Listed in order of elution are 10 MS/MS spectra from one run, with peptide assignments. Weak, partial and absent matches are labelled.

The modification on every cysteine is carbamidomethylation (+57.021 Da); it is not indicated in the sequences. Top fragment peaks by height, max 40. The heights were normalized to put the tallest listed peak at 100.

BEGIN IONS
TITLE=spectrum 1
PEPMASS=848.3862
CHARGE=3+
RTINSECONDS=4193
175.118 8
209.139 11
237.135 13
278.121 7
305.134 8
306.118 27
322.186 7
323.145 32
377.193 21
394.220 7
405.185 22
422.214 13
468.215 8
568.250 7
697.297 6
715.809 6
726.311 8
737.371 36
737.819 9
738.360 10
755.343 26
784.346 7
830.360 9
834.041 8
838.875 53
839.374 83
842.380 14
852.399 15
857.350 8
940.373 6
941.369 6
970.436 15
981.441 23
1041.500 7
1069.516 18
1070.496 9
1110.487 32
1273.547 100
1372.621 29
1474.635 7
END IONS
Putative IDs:
1. DRQNPDMLVPPETDHGTVENLK and a calcium ion in place of two protons (+37.947 Da), position not fixed by the fragments: low
Fragment matches: {"b8": 970.436, "precursor-H2O+++": 842.380, "y13++": 737.819, "b7": 857.350, "b6": 726.311, "y13": 1474.635, "b12++": 715.809}

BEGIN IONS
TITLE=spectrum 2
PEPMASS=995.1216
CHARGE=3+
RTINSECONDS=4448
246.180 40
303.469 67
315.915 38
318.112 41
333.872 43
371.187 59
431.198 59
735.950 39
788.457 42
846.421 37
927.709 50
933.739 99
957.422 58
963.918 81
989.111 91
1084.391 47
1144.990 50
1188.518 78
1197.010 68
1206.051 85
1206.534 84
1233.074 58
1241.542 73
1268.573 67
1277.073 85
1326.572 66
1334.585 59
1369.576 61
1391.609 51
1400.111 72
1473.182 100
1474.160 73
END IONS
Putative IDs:
1. LAMDAASSEFYNKEDGKYHLSGEGVVK with a calcium ion in place of two protons (+37.947 Da); the site is not settled: low
Fragment matches: {"y25+++": 933.739, "precursor-H2O+++": 989.111, "y21++": 1206.051, "y23++": 1277.073, "y22++": 1241.542, "y25++": 1400.111, "y23-NH3++": 1268.573, "b25++": 1369.576, "y24++": 1334.585, "b4": 431.198, "y22-NH3++": 1233.074, "y26+++": 957.422, "y25-NH3++": 1391.609, "y8": 788.457, "internal AMD": 318.112, "y2": 246.180}

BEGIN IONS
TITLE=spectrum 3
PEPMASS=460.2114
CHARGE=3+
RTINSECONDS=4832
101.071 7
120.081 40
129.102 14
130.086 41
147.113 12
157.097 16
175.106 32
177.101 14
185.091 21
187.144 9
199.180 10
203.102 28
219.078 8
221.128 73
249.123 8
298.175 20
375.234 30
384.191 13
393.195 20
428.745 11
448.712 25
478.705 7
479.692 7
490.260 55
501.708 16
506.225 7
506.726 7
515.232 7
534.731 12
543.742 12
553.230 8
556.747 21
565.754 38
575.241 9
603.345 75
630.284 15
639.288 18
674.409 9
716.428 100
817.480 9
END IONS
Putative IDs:
1. TFTDEPYGIAVK with a calcium ion in place of two protons (+37.947 Da); the site is not settled: low
Fragment matches: {"a2": 221.128, "y1-NH3": 130.086, "immonium F": 120.081, "y10++": 565.754, "y8-H2O++": 448.712, "y10-H2O++": 556.747, "y11++": 639.288, "y11-H2O++": 630.284, "y1-H2O": 129.102, "y1": 147.113, "b2": 249.123, "y9-H2O++ isotope": 506.726, "y9-H2O++": 506.225, "y9++": 515.232}

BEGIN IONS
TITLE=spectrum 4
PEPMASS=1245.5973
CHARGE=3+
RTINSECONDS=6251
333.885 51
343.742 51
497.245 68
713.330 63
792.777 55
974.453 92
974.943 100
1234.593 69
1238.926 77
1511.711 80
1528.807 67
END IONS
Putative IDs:
1. RPQDTDMVIFRENTEDIYAGIEYAKGSEEVEK as its M+2 isotope: low
Fragment matches: {"b16++": 974.453, "precursor-H2O+++": 1238.926, "b4": 497.245, "b6": 713.330}

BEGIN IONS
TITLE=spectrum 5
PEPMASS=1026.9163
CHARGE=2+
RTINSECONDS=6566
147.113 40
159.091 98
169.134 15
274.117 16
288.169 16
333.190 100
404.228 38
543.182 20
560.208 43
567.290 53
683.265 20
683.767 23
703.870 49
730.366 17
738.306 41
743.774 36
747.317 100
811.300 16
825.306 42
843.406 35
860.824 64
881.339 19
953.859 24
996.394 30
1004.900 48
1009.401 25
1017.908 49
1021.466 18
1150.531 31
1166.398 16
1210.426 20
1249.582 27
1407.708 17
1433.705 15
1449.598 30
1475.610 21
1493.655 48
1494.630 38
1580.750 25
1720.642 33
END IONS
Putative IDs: unknown

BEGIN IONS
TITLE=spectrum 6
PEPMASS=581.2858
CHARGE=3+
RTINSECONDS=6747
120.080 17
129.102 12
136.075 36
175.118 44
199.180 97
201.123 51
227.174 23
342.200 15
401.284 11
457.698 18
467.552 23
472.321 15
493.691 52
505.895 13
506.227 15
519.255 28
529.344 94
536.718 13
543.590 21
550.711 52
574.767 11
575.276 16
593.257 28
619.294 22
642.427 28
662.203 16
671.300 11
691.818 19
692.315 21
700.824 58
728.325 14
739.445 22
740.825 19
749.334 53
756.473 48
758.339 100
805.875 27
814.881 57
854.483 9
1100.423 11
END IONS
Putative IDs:
1. LLDYAEAGDNIGALLR, carrying a calcium ion in place of two protons (+37.947 Da) at an undetermined site: high
Fragment matches: {"y14++": 758.339, "a2": 199.180, "y5": 529.344, "y13++": 700.824, "y15++": 814.881, "y14-H2O++": 749.334, "y7": 756.473, "y1": 175.118, "immonium Y": 136.075, "y6": 642.427, "y15-H2O++": 805.875, "b2": 227.174, "y13+++": 467.552, "y12++": 619.294, "y7-NH3": 739.445, "y15+++": 543.590, "y13-NH3++": 692.315, "y13-H2O++": 691.818, "precursor-H2O+++": 575.276, "y4": 472.321, "y14+++ isotope": 506.227, "b3": 342.200, "y14+++": 505.895, "y11-H2O++": 574.767, "b10": 1100.423, "y3": 401.284}

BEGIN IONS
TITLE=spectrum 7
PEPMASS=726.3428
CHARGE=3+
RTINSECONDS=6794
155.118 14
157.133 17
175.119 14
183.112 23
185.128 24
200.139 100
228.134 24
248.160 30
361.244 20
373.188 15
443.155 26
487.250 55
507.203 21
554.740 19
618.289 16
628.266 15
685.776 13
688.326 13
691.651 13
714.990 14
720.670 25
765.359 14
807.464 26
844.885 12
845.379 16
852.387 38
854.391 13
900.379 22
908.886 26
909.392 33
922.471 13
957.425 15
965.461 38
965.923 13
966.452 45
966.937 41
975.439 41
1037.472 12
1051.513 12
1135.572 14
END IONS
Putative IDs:
1. NLNENFDKIEDGFLELTK, carrying a calcium ion in place of two protons (+37.947 Da) at an undetermined site: low
Fragment matches: {"a2": 200.139, "y16++": 975.439, "y16-NH3++": 966.937, "b15++ isotope": 909.392, "y2": 248.160, "y7": 807.464, "b15++": 908.886, "precursor-NH3+++": 720.670, "b2": 228.134, "b15-NH3++": 900.379, "b8++": 507.203, "y3": 361.244, "b9-H2O++": 554.740, "y14-NH3++": 845.379, "b10++": 628.266, "b11++": 685.776, "y17+++": 688.326, "y14-H2O++": 844.885}

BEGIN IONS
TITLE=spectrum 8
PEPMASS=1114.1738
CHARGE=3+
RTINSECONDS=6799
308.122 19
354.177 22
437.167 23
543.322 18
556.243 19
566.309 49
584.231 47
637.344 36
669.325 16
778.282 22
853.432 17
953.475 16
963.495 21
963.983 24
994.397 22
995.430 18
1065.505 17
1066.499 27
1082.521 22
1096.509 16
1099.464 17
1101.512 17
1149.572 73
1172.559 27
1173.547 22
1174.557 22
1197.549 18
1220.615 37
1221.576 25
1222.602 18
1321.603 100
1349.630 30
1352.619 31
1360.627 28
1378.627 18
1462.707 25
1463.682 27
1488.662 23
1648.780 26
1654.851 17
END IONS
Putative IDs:
1. SGYEFIPSSDYSDEIWLEAPGKSPYDMVR as its M+2 isotope: high
Order not fixed by the main ion series: S1-Y3, P7-W16, P20-R29
Fragment matches: {"y23++": 1321.603, "y10": 1149.572, "b5": 584.231, "y11": 1220.615, "y12": 1349.630, "y13": 1462.707, "b4": 437.167, "b3": 308.122}

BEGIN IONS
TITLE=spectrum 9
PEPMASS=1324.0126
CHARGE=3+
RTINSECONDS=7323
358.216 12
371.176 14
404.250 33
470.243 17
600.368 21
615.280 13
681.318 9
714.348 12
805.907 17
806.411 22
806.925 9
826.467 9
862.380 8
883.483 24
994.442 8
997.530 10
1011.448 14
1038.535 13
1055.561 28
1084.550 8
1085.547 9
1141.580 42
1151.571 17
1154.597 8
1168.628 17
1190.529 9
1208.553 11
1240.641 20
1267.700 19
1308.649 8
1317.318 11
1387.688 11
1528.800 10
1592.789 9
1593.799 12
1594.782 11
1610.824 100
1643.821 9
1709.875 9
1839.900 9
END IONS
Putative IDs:
1. MLLIVENNGAIVNFDPSAMVEVPCIVGSNGPEPVTVGK as its M+3 isotope: high
Order not fixed by the main ion series: M1-L3, I4-A10, N13-F14, P16-E21, P23-I25, P31-E32, P33-V34, T35-K38
Fragment matches: {"y16": 1610.824, "y12": 1141.580, "y4": 404.250, "b10": 1055.561, "y9": 883.483, "y16++ isotope": 806.411, "y6": 600.368, "y13": 1240.641, "b12": 1267.700, "b11": 1168.628, "internal VPCI": 470.243, "y16++": 805.907, "internal PSAMVE": 615.280, "b10-NH3": 1038.535, "y16-NH3": 1593.799, "b3": 358.216, "precursor-NH3+++": 1317.318, "b14": 1528.800, "y10": 997.530, "y17": 1709.875, "y16-H2O": 1592.789, "y11 isotope": 1085.547, "b15": 1643.821, "y8": 826.467, "y11": 1084.550}

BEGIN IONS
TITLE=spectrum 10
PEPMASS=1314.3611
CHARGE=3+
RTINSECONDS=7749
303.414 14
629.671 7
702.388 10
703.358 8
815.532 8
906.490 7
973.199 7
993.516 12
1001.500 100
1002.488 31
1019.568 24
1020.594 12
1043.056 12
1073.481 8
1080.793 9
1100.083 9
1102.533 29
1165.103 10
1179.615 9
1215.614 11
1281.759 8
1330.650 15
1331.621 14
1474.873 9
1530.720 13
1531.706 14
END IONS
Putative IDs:
1. VTGHLLGVEIPN[Deamidated]PSLISEEVIIVAEDLTPSDTAQLNR: low
Fragment matches: {"y10": 1102.533, "b10": 1019.568, "y12": 1330.650, "y14": 1530.720, "y11": 1215.614, "b21++": 1100.083, "b9": 906.490}

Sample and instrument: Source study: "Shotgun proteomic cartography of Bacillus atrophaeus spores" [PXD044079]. Sample: Bacillus atrophaeus ATCC 9372. Shotgun proteomics was used to catalogue the proteome of Bacillus atrophaeus spores, a biological indicator used to test decontamination procedures. Four spore protein samples were analysed. Sample details: strain: ATCC 9372; material: spores; extract: SDS-PAGE single band, trypsin digest. The digest was prepared with trypsin. The spectra were recorded on Q Exactive HF.